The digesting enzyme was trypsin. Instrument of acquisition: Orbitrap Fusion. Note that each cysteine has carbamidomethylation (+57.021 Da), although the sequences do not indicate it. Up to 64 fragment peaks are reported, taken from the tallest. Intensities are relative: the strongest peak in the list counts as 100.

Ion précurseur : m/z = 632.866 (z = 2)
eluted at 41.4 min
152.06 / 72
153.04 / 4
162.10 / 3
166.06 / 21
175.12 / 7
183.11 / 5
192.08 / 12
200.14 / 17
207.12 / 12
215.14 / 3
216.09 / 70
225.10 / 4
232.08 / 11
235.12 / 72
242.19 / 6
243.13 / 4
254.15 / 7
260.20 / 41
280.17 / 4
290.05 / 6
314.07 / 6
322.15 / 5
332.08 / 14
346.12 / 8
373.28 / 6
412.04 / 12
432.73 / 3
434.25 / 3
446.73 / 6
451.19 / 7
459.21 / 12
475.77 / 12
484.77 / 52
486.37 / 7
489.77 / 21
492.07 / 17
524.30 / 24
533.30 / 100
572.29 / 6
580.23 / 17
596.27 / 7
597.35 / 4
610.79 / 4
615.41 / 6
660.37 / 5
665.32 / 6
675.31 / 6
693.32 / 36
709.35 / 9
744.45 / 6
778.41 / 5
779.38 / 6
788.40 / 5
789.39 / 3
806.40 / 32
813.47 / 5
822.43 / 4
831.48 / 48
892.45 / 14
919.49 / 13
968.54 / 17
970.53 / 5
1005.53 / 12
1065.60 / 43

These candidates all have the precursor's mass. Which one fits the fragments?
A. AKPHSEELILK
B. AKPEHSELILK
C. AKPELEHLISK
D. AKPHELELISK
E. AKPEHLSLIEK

Candidate A: AKPHSEELILK.

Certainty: confident, 99%
Peaks accounted for: b2-NH3 = 183.11, b2 = 200.14, internal PH-CO = 207.12, internal EL-CO = 215.14, internal HS = 225.10, internal PH = 235.12, y2-H2O = 242.19, internal EL = 243.13, y2 = 260.20, b3-NH3 = 280.17, internal PHS = 322.15, internal SEE = 346.12, y3 = 373.28, b4 = 434.25, b8++ = 446.73, internal PHSE = 451.19, internal SEEL = 459.21, y8-H2O++ = 475.77, y8++ = 484.77, y4 = 486.37, y9-H2O++ = 524.30, y9++ = 533.30, internal PHSEE = 580.23, y10++ = 597.35, y5 = 615.41, internal PHSEEL = 693.32, y6 = 744.45, y7-H2O = 813.47, y7 = 831.48, b8 = 892.45, y8 = 968.54, b9 = 1005.53, y9 = 1065.60